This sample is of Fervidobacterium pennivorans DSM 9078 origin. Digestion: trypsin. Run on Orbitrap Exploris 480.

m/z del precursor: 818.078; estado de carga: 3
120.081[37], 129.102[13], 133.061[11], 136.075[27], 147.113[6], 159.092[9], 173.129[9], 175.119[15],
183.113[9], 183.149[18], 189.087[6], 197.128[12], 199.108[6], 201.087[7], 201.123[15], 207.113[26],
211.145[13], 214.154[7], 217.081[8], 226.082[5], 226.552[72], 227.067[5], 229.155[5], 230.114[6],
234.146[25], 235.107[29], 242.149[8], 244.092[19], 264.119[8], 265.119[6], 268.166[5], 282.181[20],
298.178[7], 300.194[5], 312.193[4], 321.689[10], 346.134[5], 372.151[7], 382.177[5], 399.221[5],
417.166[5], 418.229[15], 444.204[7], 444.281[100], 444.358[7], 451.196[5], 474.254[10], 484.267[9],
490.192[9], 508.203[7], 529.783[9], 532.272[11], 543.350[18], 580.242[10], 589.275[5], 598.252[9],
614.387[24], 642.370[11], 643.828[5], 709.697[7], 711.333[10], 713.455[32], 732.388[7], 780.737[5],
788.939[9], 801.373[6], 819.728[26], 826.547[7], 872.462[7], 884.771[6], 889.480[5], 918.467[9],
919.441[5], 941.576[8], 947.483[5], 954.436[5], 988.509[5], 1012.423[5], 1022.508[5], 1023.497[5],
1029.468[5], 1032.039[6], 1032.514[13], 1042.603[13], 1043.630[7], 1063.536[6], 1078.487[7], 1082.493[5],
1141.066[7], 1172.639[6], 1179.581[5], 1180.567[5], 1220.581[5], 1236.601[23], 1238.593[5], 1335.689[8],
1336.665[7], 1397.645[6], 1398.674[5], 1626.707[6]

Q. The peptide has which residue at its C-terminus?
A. Lysine (K).

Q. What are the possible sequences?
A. AYFSEIQNEQAETDIVAVPLSK (firm, 99%)

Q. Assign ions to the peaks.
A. imm. F at 120.081 | y1-H2O at 129.102 | imm. Y at 136.075 | y1 at 147.113 | a2 at 207.113 | y2 at 234.146 | b2 at 235.107 | internal AVP at 268.166 | internal PLS at 298.178 | internal QNE at 372.151 | b3 at 382.177 | internal DIVA at 399.221 | y4 at 444.281 | b4-H2O at 451.196 | y5 at 543.350 | b5-H2O at 580.242 | b5 at 598.252 | y6 at 614.387 | b6 at 711.333 | y7 at 713.455 | y8 at 826.547 | y9 at 941.576 | y10 at 1042.603 | b9 at 1082.493 | b14 at 1626.707

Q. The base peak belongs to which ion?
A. At m/z 444.281 the ion is y4, which denotes the last 4 residues (PLSK), charge 1+.

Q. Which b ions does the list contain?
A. b2, b3, b5, b6, b9 and b14.